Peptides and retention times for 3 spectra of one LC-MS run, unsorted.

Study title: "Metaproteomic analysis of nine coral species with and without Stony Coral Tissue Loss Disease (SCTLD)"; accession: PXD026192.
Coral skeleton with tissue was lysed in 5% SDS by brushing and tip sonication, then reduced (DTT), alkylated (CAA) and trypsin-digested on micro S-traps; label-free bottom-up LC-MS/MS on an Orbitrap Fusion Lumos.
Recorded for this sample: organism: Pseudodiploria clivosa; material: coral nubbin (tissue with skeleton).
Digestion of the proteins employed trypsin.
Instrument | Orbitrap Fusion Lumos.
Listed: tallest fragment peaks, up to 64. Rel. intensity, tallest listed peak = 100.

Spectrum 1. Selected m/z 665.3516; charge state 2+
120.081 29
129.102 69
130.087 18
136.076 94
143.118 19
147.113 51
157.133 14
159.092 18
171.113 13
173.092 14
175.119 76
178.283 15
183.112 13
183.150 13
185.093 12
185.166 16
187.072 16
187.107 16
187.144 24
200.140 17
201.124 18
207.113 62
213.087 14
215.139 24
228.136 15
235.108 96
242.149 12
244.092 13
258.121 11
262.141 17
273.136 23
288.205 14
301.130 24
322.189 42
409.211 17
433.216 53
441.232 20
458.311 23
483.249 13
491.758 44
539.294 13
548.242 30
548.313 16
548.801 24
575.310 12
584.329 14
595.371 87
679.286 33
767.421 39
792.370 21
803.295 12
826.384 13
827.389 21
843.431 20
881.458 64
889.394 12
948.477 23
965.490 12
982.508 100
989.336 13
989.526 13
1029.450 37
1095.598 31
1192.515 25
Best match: YALTNGDHGIIR (almost certain, 99%)
Peak labels: Y immonium (136.076), internal GI-CO (143.118), internal GI (171.113), y1 (175.119), internal LT-CO (187.144), a2 (207.113), internal LT (215.139), b2 (235.108), y2 (288.205), y8 2+ (441.232), y4 (458.311), y9-NH3 2+ (483.249), y9 2+ (491.758), y10-H2O 2+ (539.294), y11-NH3 2+ (575.310), y5 (595.371), y7 (767.421), y8 (881.458), y9-NH3 (965.490), y9 (982.508), y10 (1095.598)
Elution time: 31.1 minutes

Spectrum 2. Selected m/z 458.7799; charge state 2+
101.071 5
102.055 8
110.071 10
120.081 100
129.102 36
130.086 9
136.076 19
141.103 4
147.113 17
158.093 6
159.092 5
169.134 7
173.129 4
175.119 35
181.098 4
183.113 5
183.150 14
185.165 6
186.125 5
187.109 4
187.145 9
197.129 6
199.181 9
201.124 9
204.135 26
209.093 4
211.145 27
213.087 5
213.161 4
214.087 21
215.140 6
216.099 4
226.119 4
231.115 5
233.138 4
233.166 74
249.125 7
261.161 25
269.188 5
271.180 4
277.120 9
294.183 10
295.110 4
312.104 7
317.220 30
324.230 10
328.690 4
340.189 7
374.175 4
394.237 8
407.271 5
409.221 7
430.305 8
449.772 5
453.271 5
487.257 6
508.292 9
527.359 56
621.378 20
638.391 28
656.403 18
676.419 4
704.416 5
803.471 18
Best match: LFEPLIGK (almost certain, 99%)
Peak labels: E immonium (102.055), F immonium (120.081), y1-H2O (129.102), y1-NH3 (130.086), y1 (147.113), internal PL-CO (183.150), y2-H2O (186.125), y2-NH3 (187.109), y2 (204.135), internal PL (211.145), a2 (233.166), internal FE-CO (249.125), b2 (261.161), internal FE (277.120), y3 (317.220), internal PLI (324.230), internal EPL (340.189), internal FEP (374.175), y4 (430.305), precursor-H2O 2+ (449.772), internal EPLI (453.271), b4 (487.257), y5 (527.359), y6-H2O (638.391), y6 (656.403), y7 (803.471)
Elution time: 45.0 minutes

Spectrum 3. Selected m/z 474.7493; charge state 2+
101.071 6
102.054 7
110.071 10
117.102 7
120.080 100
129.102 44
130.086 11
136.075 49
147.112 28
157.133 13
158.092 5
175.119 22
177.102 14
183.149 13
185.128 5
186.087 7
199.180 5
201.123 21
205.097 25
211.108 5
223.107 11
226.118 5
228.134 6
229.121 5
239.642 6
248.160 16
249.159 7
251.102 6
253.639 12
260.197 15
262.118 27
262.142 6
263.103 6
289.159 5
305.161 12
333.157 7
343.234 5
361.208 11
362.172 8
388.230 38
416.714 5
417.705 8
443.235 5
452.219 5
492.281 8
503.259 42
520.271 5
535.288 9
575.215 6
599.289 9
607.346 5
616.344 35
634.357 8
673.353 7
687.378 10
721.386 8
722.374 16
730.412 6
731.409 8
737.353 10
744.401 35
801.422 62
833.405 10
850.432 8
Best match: FGGALDAAAR (almost certain, 99%)
Peak labels: F immonium (120.080), internal AL-CO (157.133), y1-NH3 (158.092), y1 (175.119), a2 (177.102), internal AL (185.128), internal GGA (186.087), b2 (205.097), b3 (262.118), a4 (305.161), b4 (333.157), y4 (388.230), y5 (503.259), y6 (616.344), y7 (687.378), y8 (744.401), y9 (801.422)
Elution time: 29.9 minutes